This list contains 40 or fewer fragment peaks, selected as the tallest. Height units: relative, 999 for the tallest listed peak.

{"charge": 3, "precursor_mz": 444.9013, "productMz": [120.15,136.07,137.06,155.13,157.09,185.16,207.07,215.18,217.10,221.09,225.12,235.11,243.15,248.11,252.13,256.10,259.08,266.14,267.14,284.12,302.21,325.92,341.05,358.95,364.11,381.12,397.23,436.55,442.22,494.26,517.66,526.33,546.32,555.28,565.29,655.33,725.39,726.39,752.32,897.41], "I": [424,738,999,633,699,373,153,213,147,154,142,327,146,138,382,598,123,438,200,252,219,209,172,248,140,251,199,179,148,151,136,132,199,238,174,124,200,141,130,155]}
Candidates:
1. ALNHEIEELEK[Label:13C(6)15N(2)] [confident]
Modified residues: a heavy SILAC label on K11 | Elemental formula: C51[13C]6H93N13[15N]2O21 | Precursor mass error: +0.6 ppm | Share of listed intensity explained: 40% | Species: Homo sapiens | Measured neutral mass: 1331.682 Da
Fragment annotation:
137.06 → y1-H2O
155.13 → y1
157.09 → a2
185.16 → b2
266.14 → y2-H2O
284.12 → y2
397.23 → y3
517.66 → y8^2+
526.33 → y4
565.29 → b5
655.33 → y5
897.41 → y7

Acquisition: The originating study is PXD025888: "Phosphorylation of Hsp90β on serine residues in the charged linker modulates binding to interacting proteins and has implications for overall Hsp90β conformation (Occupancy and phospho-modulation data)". Origin (species): Homo sapiens. Source instrument: Orbitrap Fusion. Low-resolution MS/MS; allow 0.5 m/z on fragment masses.